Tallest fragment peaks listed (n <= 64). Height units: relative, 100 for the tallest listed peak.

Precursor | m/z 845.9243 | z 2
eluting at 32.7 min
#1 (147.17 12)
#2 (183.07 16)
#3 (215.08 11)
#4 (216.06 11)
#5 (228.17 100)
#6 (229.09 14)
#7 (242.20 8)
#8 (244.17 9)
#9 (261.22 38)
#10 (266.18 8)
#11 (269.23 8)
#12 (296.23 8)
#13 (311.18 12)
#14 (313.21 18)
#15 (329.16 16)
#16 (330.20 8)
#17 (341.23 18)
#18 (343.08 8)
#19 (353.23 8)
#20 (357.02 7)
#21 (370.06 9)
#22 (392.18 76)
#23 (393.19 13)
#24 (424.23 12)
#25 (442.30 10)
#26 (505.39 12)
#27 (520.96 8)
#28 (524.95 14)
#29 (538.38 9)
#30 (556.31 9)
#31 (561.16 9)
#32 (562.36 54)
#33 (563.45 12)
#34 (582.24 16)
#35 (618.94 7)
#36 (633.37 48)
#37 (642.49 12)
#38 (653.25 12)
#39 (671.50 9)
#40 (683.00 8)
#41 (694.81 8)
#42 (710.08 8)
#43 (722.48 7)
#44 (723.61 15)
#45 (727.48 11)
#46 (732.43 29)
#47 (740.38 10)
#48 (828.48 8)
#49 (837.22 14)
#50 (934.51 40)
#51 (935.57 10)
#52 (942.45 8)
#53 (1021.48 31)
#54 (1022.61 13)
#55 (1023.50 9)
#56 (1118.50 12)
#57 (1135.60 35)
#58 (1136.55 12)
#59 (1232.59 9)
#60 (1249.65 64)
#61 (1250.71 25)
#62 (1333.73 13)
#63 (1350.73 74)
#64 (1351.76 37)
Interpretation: AGVLTNNSSDVAGIMNK, almost certain
Precursor error: -0.9 ppm; Explained intensity: 75%; Cleavages seen: 13 of 16; Measured neutral mass: 1689.834 Da; Stretches of unproven order: A1-V3, S9-D10
Fragment annotation:
#1 (147.17 12) (y1)
#2 (183.07 16) (?)
#3 (215.08 11) (?)
#4 (216.06 11) (?)
#5 (228.17 100) (b3)
#6 (229.09 14) (?)
#7 (242.20 8) (?)
#8 (244.17 9) (y2-NH3)
#9 (261.22 38) (y2)
#10 (266.18 8) (?)
#11 (269.23 8) (?)
#12 (296.23 8) (?)
#13 (311.18 12) (?)
#14 (313.21 18) (a4)
#15 (329.16 16) (?)
#16 (330.20 8) (?)
#17 (341.23 18) (b4)
#18 (343.08 8) (?)
#19 (353.23 8) (?)
#20 (357.02 7) (?)
#21 (370.06 9) (?)
#22 (392.18 76) (y3)
#23 (393.19 13) (y3 isotope)
#24 (424.23 12) (b5-H2O or y8++)
#25 (442.30 10) (b5)
#26 (505.39 12) (y4)
#27 (520.96 8) (?)
#28 (524.95 14) (?)
#29 (538.38 9) (b6-H2O)
#30 (556.31 9) (b6)
#31 (561.16 9) (?)
#32 (562.36 54) (y5)
#33 (563.45 12) (y5 isotope)
#34 (582.24 16) (?)
#35 (618.94 7) (?)
#36 (633.37 48) (y6)
#37 (642.49 12) (a7)
#38 (653.25 12) (?)
#39 (671.50 9) (?)
#40 (683.00 8) (?)
#41 (694.81 8) (?)
#42 (710.08 8) (?)
#43 (722.48 7) (?)
#44 (723.61 15) (?)
#45 (727.48 11) (?)
#46 (732.43 29) (y7)
#47 (740.38 10) (b8-NH3)
#48 (828.48 8) (?)
#49 (837.22 14) (p-H2O++)
#50 (934.51 40) (y9)
#51 (935.57 10) (y9 isotope)
#52 (942.45 8) (b10-NH3)
#53 (1021.48 31) (y10)
#54 (1022.61 13) (y10 isotope)
#55 (1023.50 9) (?)
#56 (1118.50 12) (y11-NH3)
#57 (1135.60 35) (y11)
#58 (1136.55 12) (y11 isotope)
#59 (1232.59 9) (y12-NH3)
#60 (1249.65 64) (y12)
#61 (1250.71 25) (y12 isotope)
#62 (1333.73 13) (y13-NH3)
#63 (1350.73 74) (y13)
#64 (1351.76 37) (y13 isotope)

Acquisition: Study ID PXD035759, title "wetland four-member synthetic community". Sample details: organism: Ruminiclostridium cellulolyticum + Desulfovibrio vulgaris + Methanospirillum hungatei + Methanosaeta concilii; strain: H10 + Hildenborough + JF-1 + GP6; material: cells (quad-culture cell pellet); medium: modified VM medium with 10 g/L cellulose. Protein digestion was performed with trypsin. The peptide ions were fragmented by HCD; the mass spectrometer was LTQ Orbitrap Elite. Expect fragment mass errors of up to 0.5 m/z.